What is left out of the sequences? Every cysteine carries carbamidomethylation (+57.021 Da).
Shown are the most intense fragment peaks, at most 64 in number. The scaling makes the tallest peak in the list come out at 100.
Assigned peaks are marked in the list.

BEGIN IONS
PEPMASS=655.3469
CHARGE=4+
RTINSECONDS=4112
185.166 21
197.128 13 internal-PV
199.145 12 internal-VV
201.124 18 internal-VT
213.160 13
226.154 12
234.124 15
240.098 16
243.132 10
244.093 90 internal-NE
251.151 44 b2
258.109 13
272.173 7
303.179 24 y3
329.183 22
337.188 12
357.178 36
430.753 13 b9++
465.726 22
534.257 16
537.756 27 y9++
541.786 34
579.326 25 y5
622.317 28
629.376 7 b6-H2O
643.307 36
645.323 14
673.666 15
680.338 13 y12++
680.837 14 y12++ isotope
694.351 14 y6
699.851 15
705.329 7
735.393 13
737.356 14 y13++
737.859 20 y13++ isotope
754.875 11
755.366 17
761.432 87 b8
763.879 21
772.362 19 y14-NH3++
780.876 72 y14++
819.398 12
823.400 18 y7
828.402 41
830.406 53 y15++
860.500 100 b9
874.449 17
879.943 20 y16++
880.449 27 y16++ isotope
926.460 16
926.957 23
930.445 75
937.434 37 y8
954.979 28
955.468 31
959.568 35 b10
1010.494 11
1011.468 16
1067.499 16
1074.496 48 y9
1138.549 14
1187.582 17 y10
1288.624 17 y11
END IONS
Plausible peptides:
1. LHPVTVGGVVVSNATLHNEDYIAGR	99%
Mods: none
Mass error: -1.1 ppm
Bond coverage: 15 of 24
Protein: DNA ligase (ligA, A1B9F5)
Taxon: Paracoccus denitrificans
Order not fixed by the main ion series: L1-H2, P3-G8, Y21-I22, A23-R25

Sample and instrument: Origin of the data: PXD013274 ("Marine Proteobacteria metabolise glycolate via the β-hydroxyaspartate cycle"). Species sampled: Paracoccus denitrificans PD1222. Proteins were digested with trypsin. Instrument: Q Exactive.